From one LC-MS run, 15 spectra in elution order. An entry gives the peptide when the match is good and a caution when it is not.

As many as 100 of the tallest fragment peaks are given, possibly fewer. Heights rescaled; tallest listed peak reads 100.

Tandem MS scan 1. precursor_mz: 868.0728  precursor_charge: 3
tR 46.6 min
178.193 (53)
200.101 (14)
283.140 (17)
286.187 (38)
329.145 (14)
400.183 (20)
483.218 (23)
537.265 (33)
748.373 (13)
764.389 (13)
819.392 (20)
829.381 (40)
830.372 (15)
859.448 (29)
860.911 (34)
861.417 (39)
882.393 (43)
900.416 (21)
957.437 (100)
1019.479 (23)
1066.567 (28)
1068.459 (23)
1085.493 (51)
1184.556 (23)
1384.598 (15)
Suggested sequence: AQEAPGQAEPPAAAEVQGAGNENEPR[+14.0157]
Probability: 35%
Next best: none found
Precursor neutral mass: 2601.197 Da
Ion assignments:
y9	957.437
y10	1085.493
b9	882.393
y7	829.381
y17^2 isotope	861.417
y2	286.187
y17^2	860.911
PPAAAE internal	537.265
y11	1184.556
PGQAE internal	483.218
y10-NH3	1068.459
y8	900.416
b4	400.183
PGQ internal	283.140
b3	329.145
b2	200.101

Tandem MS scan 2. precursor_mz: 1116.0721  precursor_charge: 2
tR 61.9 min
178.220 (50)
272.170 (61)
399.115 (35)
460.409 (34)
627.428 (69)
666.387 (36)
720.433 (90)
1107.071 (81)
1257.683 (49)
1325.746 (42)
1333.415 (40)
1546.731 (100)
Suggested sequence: ILTENLC[+57.0215]EGTEDLDKVKPR at M+1
Probability: 60%
Next best: none found
Precursor neutral mass: 2230.130 Da (M+1 peak)
Ion assignments:
y13	1546.731
precursor-NH3^2	1107.071
y5	627.428
y2	272.170
y11	1257.683
b6-H2O	666.387

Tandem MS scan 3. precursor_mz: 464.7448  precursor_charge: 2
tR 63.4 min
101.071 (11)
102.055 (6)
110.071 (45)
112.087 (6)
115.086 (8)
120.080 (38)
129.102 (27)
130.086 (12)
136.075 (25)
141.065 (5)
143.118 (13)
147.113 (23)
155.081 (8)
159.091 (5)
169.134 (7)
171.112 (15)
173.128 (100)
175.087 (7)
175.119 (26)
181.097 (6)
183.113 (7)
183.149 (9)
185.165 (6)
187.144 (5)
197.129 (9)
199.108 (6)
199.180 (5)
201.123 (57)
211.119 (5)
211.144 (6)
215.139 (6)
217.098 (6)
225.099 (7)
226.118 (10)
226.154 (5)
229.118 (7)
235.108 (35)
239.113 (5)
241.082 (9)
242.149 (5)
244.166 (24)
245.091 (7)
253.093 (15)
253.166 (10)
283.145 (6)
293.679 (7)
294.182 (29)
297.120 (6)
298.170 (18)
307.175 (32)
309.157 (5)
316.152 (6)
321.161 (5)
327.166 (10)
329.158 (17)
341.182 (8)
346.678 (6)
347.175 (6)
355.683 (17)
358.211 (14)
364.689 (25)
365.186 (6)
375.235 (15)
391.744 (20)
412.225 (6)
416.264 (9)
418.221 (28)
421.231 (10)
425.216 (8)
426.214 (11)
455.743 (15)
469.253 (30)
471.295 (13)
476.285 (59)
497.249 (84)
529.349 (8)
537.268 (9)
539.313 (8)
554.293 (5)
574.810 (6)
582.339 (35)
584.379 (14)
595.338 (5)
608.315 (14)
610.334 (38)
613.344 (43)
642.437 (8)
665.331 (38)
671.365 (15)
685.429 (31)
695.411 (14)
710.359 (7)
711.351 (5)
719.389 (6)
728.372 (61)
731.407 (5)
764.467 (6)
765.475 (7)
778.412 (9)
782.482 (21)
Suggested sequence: SLDHTSIR
Probability: 99%
Next best: none found
Chemical formula: C38H65N13O14
Error: -2.5 ppm
Matched intensity: 36%
Protein match: Cytochrome c1, heme protein, mitochondrial (CYC1, P08574)
Taxon: Homo sapiens
Precursor neutral mass: 927.475 Da
Cleavage: one end was not made by the enzyme
Ion assignments:
a2	173.128
y6	728.372
y4	476.285
b2	201.123
Imm-H	110.071
y5	613.344
y5^2	307.175
y1	175.119
y6^2	364.689
y5-H2O^2	298.170
y6-H2O^2	355.683
y3	375.235
precursor-H2O^2	455.743
y3-NH3	358.211
y7^2	421.231
b2-H2O	183.113
y6-H2O	710.359
y7-H2O^2	412.225
Imm-R-NH3	112.087
b3	316.152
y6-NH3	711.351
y5-H2O	595.338

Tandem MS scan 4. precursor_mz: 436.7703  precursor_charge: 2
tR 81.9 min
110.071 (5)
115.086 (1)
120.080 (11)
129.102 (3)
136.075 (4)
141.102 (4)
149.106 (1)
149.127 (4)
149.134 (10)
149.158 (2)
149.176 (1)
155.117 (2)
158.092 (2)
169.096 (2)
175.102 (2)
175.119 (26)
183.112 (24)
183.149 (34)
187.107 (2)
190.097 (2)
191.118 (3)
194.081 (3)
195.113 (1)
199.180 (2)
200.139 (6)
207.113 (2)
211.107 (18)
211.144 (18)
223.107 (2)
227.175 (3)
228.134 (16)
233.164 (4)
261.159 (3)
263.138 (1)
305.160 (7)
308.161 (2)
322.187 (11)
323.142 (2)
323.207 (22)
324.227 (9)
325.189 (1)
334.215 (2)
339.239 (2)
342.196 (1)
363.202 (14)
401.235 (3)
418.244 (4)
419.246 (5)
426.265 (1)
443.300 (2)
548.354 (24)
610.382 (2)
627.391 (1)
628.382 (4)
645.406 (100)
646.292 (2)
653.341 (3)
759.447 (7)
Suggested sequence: LNPILFR
Probability: 98%
Next best: none found
Chemical formula: C42H69N11O9
Error: -2.2 ppm
Matched intensity: 74%
Protein match: Dolichyl-diphosphooligosaccharide--protein glycosyltransferase 48 kDa subunit (DDOST, P39656)
Taxon: Homo sapiens
Precursor neutral mass: 871.526 Da
Cleavage: one end was not made by the enzyme
Ion assignments:
y5	645.406
PI-CO internal	183.149
y1	175.119
y4	548.354
y5^2	323.207
b2-NH3	211.107
PI internal	211.144
b2	228.134
y2	322.187
Imm-F	120.080
PIL internal	324.227
y6	759.447
y2-NH3	305.160
a2	200.139
y5-NH3	628.382
LF-CO internal	233.164
y3-NH3	418.244
IL internal	227.175
LF internal	261.159
y1-NH3	158.092
IL-CO internal	199.180
b3-NH3	308.161
b3	325.189

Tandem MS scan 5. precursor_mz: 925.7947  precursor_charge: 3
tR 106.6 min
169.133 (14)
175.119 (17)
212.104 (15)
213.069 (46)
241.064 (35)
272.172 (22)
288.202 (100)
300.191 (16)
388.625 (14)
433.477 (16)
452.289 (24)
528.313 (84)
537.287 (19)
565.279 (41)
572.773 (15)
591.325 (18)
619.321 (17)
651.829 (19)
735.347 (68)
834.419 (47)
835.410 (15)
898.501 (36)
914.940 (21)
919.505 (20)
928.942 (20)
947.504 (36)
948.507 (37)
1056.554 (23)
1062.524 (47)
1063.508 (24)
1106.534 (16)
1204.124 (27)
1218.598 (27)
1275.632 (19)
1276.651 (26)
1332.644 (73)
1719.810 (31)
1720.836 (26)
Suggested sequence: C[+39.9949]PKPVIAAVHGGC[+57.0215]IGGGVDLVTAC[+57.0215]DIR
Probability: 75%
Next best: none found
Precursor neutral mass: 2774.362 Da
Ion assignments:
y2	288.202
y13	1332.644
y6	735.347
y9	1062.524
y7	834.419
a2	213.069
b5	565.279
y8 isotope	948.507
y8	947.504
b2	241.064
y17	1719.810
y24^2	1204.124
y11	1218.598
PVIAA internal	452.289
b10	1056.554
b19^2	914.940
b9	919.505
y18^2	928.942
y12	1275.632
a5	537.287
y1	175.119

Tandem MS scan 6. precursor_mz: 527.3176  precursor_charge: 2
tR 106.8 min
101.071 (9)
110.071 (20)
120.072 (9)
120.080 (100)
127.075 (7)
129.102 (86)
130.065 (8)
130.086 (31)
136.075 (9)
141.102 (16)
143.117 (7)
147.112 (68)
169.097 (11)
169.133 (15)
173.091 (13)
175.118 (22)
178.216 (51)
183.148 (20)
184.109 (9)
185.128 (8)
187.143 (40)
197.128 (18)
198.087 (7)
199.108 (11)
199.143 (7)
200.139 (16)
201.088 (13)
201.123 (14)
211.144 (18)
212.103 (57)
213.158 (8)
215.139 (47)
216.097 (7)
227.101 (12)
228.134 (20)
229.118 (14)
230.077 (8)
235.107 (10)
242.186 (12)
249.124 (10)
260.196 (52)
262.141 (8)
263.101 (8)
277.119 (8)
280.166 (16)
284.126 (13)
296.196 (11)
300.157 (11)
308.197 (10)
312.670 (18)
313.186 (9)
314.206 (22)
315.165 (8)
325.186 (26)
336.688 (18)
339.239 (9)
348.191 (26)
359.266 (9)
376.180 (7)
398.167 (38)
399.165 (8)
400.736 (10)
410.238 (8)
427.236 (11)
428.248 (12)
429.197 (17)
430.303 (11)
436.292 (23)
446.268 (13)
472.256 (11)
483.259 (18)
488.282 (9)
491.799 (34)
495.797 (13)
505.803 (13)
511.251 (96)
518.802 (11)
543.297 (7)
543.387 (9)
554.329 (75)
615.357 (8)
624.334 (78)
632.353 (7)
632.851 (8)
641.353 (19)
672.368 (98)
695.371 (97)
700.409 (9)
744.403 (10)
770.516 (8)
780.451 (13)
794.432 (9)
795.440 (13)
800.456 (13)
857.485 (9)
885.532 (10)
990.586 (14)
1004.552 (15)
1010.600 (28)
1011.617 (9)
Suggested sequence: PDAVLQAVIK
Probability: 90%
Next best: none found
Chemical formula: C48H84N12O14
Error: -2.2 ppm
Matched intensity: 24%
Protein match: E3 ubiquitin-protein ligase NRDP1 (RNF41, Q9H4P4)
Taxon: Homo sapiens
Precursor neutral mass: 1052.621 Da
Cleavage: one end was not made by the enzyme
Ion assignments:
b7	695.371
y1-H2O	129.102
b6	624.334
y1	147.112
y2	260.196
y1-NH3	130.086
b3	284.126
y2-H2O	242.186
y4	430.303
precursor-NH3^2	518.802
y3	359.266
Imm-Q	101.071
b8	794.432
y7	770.516

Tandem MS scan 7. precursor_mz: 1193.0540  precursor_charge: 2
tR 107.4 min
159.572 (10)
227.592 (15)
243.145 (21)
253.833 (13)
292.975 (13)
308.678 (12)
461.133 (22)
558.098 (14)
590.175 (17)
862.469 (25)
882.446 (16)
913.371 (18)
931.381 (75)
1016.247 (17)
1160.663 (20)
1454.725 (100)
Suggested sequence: C[+39.9949]TTDENKVPYFNAPVYLENK
Probability: 35%
Next best: none found
Precursor neutral mass: 2384.093 Da
Ion assignments:
y12	1454.725
b8	931.381
y7	862.469
b4	461.133
y2-H2O	243.145
b8-H2O	913.371
b5	590.175

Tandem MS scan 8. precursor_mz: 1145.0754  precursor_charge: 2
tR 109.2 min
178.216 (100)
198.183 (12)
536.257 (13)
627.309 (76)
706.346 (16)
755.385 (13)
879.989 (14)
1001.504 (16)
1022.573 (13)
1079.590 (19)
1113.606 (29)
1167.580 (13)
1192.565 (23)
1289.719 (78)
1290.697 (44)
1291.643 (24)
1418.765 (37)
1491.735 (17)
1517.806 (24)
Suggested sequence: HHHSKLLRSPPQMEGPDHGK at M+1
Probability: 35%
Next best: none found
Precursor neutral mass: 2288.136 Da (M+1 peak)
Ion assignments:
b5	627.309
b11	1290.697
b12	1418.765
y11	1192.565
b9-NH3	1079.590

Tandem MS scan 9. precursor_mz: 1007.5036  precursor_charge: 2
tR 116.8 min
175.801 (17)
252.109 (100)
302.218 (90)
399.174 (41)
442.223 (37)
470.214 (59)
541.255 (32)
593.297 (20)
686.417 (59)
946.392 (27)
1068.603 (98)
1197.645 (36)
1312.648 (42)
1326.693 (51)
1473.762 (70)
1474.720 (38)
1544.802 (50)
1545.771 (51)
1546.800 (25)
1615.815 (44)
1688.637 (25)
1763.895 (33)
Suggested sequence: GGHFAAFEEPELLAQDIR[+14.0157]
Probability: 40%
Next best: none found
Precursor neutral mass: 2012.993 Da
Ion assignments:
b3	252.109
y9	1068.603
y2	302.218
y12	1473.762
b5	470.214
y11	1326.693
y13	1544.802
y14	1615.815
b4	399.174
a5	442.223
y10	1197.645
b6	541.255
b9	946.392

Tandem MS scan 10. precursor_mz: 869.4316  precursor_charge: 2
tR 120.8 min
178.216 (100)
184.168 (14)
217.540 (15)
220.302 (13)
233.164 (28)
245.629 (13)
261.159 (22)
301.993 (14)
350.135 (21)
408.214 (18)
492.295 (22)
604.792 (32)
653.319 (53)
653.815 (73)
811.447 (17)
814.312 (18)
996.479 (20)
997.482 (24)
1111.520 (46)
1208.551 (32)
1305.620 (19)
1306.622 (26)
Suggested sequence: FLATPPN[+0.9840]GNFADAVFR
Probability: 65%
Next best: FLATPPNGN[+0.9840]FADAVFR (confidence 20%)
Protein match: DnaJ homolog subfamily C member 13 (DNAJC13, O75165)
Taxon: Homo sapiens
Precursor neutral mass: 1736.849 Da
Ion assignments under the best match:
y12^2 isotope	653.815
y12^2	653.319
y10	1111.520
y11	1208.551
y11^2	604.792
a2	233.164
y12 isotope	1306.622
y9 isotope	997.482
y4	492.295
b2	261.159
y9	996.479
y12	1305.620

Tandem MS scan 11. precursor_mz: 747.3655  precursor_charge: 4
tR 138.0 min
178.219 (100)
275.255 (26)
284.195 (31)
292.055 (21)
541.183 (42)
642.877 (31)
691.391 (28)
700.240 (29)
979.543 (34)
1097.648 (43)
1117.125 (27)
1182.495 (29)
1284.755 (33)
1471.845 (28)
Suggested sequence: DC[+57.0215]HQPGTSGEIWSIFYKPSTSISIFK at M+1
Probability: 60%
Next best: none found
Precursor neutral mass: 2985.433 Da (M+1 peak)
Ion assignments:
b4	541.183
y9	979.543
b11	1182.495

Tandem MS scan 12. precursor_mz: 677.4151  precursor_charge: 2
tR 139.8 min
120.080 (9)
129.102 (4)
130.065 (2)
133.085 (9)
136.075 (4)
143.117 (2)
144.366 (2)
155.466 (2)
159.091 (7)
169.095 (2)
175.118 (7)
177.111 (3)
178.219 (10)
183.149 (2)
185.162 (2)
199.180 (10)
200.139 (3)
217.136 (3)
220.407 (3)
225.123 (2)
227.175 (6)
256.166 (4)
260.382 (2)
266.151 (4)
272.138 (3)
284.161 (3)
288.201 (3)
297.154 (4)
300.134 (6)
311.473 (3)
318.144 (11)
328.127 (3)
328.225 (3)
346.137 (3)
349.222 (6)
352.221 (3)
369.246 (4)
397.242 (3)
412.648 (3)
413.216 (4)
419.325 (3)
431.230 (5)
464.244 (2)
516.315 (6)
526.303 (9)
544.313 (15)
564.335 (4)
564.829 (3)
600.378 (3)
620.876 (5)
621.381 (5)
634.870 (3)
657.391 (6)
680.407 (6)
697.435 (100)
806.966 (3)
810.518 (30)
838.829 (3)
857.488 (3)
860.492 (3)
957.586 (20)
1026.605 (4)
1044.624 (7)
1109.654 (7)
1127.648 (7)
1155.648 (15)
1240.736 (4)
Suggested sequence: LLTS[-18.0106]FLPAQLLR
Probability: 70%
Next best: LLT[-18.0106]SFLPAQLLR (confidence 20%)
Protein match: Amino acid transporter heavy chain SLC3A2 (SLC3A2, P08195)
Taxon: Homo sapiens
Precursor neutral mass: 1352.816 Da
Ion assignments under the best match:
y6	697.435
y7	810.518
y8	957.586
b5	544.313
TS[-18.0106]F internal	318.144
a2	199.180
Imm-F	120.080
b5-H2O	526.303
y10-H2O	1109.654
y1	175.118
y10	1127.648
b6	657.391
y6^2	349.222
b2	227.175
TS[-18.0106]F-H2O internal	300.134
y6-NH3	680.407
a5	516.315
y11^2 isotope	621.381
y11^2	620.876
LTS[-18.0106]F internal	431.230
y9	1026.605
y11	1240.736
y10^2	564.335
PAQ internal	297.154
LTS[-18.0106]-H2O internal	266.151
a4	369.246
b4	397.242
b3	328.225
y5	600.378
y2	288.201
LTS[-18.0106] internal	284.161

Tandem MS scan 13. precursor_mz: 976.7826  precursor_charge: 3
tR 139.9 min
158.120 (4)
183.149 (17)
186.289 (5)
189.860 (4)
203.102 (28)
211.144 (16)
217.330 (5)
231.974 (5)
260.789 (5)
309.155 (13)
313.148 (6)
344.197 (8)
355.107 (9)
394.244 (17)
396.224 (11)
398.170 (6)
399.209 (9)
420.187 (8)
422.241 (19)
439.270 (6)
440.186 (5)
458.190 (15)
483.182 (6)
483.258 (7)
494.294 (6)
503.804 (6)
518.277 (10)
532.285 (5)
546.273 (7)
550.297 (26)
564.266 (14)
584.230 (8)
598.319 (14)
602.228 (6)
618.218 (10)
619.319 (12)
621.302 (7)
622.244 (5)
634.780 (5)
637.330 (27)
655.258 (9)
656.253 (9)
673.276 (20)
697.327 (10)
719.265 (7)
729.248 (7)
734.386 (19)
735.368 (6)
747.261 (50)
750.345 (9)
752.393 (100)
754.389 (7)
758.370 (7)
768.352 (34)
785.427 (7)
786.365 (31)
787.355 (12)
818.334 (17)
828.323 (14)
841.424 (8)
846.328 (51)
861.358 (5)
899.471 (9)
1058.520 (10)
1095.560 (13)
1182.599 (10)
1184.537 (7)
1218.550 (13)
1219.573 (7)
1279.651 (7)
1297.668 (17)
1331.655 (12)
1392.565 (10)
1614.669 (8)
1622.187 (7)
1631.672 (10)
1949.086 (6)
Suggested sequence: ATEGGGEALPSGSEC[+57.0215]EVPLMGFPGPGLQSP
Probability: 60%
Next best: none found
Precursor neutral mass: 2927.326 Da
Ion assignments:
y8	752.393
b9-H2O	768.352
b9	786.365
y2	203.102
y7-H2O	637.330
PGPGLQ internal	550.297
b8	673.276
PGPGL internal	422.241
y8-H2O	734.386
y13	1297.668
PSGSE internal	458.190
y6	598.319
PGPG internal	309.155
PGLQ internal	396.224
PSGSEC[+57.0215] internal	618.218
b17	1631.672
y12-H2O	1182.599
y9	899.471
b8-H2O	655.258
b7-H2O	584.230
PLMGF internal	546.273
a9	758.370
y5-H2O	483.258
y13-H2O	1279.651
y3-H2O	313.148
b5-H2O	398.170
y8-NH3	735.368

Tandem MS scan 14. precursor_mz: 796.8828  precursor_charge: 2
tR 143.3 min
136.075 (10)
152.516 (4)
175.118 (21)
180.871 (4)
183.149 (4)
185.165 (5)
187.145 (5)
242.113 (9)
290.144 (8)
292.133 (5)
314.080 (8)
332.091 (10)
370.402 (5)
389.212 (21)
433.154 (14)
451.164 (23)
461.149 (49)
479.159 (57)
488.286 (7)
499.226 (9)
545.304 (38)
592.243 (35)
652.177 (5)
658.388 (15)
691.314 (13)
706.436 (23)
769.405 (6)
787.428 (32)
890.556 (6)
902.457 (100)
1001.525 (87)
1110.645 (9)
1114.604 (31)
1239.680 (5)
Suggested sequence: C[+39.9949]TSFLVDELGVVDR
Probability: 70%
Next best: none found
Precursor neutral mass: 1591.751 Da
Ion assignments:
y8	902.457
y9	1001.525
b4	479.159
b4-H2O	461.149
y5	545.304
b5	592.243
y7	787.428
y10	1114.604
a4	451.164
y1	175.118
y3	389.212
y6	658.388
b6	691.314
b3	332.091
b3-H2O	314.080
y2	290.144
y4	488.286

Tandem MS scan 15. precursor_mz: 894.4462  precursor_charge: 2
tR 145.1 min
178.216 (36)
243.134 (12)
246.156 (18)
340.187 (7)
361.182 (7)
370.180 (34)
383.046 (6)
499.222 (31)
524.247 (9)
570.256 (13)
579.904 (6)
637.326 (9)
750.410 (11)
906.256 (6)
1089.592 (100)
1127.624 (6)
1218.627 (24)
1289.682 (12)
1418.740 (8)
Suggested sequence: C[+39.9949]IIEAEPLEIIYDAR
Probability: 70%
Next best: none found
Precursor neutral mass: 1786.878 Da
Ion assignments:
y9	1089.592
b3	370.180
b4	499.222
y10	1218.627
y2	246.156
b5	570.256
IE internal	243.134
y11	1289.682
y6	750.410
y4	524.247
y5	637.326
y12	1418.740
y3	361.182
EPL internal	340.187

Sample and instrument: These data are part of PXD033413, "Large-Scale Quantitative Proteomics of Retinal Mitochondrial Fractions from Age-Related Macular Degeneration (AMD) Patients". Derived from Homo sapiens. Sample conditions: material: retinal pigment epithelium, organelle-enriched fraction; clinical group: no AMD (Minnesota Grading System stage 1). The proteins had been digested by trypsin. Mass spectrometer used: Orbitrap Fusion Lumos.